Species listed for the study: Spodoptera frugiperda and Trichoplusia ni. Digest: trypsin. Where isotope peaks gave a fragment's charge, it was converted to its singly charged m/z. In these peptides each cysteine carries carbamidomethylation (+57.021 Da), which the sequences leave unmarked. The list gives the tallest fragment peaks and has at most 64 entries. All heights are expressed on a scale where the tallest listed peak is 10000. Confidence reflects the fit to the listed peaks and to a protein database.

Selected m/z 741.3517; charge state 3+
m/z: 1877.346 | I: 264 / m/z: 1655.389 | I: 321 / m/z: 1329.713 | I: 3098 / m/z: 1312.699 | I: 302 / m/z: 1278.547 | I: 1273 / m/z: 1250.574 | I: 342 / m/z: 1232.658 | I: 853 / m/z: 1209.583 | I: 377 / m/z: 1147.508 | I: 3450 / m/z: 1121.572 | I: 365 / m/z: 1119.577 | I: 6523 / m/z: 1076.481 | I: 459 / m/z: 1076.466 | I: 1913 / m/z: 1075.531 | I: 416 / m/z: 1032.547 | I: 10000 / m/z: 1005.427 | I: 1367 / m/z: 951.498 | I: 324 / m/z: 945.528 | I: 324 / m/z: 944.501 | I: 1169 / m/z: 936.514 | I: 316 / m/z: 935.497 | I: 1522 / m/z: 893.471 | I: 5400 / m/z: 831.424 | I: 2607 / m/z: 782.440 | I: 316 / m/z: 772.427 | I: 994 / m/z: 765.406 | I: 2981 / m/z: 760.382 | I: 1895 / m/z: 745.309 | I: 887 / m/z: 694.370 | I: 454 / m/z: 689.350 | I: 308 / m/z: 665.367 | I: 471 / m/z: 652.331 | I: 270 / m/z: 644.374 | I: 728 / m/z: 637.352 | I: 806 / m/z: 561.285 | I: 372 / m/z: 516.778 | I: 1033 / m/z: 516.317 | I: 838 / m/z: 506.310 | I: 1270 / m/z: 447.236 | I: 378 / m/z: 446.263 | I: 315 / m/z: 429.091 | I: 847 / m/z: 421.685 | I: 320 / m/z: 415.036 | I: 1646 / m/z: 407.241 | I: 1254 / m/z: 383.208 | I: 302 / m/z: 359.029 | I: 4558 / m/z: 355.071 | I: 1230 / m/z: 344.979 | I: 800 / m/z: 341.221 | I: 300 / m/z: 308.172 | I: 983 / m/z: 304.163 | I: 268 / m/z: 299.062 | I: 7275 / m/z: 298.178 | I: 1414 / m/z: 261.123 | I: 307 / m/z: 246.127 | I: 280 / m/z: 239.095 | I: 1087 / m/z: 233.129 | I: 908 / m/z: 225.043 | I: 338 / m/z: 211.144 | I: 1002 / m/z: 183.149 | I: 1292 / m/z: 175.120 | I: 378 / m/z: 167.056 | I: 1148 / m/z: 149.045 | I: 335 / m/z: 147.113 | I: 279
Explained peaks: 147.113: y1 +K, 446.263: y4 +VAE, 561.285: y5 +D, 689.350: y6 +Q, 760.382: y7 +A, 831.424: y8 +A, 944.501: y9 +L, 1075.531: y10 +M, 745.309: b7, 421.685: b8 2+ +P, 1005.427: b9 +Y, 1076.466: b10 +A, 1147.508: b11 +A, 1278.547: b12 +M
Best candidate: ADRDEASPYAAMLAAQDVAEK
Reliability: 99%
Mods: none | Formula: C93H148N26O35S | Monoisotopic mass: 2221.0321 Da | Mass error: +0.5 ppm | Intensity explained: 19% | Neutral mass: 2221.033 Da | Residues the ladder does not order: A1-S7, V18-E20